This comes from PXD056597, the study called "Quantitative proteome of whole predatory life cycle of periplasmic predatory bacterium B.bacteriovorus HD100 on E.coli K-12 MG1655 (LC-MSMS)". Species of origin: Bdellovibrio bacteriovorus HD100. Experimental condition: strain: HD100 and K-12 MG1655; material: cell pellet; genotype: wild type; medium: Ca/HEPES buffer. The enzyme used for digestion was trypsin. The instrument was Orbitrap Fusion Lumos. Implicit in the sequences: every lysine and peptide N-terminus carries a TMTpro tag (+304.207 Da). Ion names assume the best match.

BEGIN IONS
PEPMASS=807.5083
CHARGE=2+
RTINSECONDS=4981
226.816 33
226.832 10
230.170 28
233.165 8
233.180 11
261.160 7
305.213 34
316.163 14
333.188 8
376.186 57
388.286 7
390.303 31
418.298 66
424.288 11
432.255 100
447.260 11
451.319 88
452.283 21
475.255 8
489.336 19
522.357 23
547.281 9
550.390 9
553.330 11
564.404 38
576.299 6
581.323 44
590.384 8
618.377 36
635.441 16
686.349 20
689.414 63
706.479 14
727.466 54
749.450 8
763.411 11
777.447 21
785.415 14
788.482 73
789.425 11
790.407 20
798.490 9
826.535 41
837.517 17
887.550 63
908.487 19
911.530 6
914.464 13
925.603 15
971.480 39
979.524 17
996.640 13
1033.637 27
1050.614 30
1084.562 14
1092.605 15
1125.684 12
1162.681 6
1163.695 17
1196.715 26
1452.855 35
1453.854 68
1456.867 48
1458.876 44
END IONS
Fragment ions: y1 (451.319); y2 (564.404); y3 (727.466); y4 (826.535); y5 (925.603); y6 (996.640); y7 (1125.684); y8 (1196.715); b1 (418.298); b2 (489.336); b3 (618.377); b4 (689.414); b5 (788.482); b6 (887.550); b7 (1050.614); b8 (1163.695); a1 (390.303); a3 (590.384); whole tag (305.213)
Leading candidate: IAEAVVYLK (0.99)
PTMs: only the fixed ones
Molecular formula: C64[13C]14H130N12[15N]4O19
Precursor mass error: -1.8 ppm
Bonds covered: 8 of 8
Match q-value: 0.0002
Source protein: Crp/Fnr family transcriptional regulator (Bd1300, Q6MNF7)
Position in protein: 134-142
Taxon: Bdellovibrio bacteriovorus
Observed mass: 1613.002 Da
Order taken from the database: none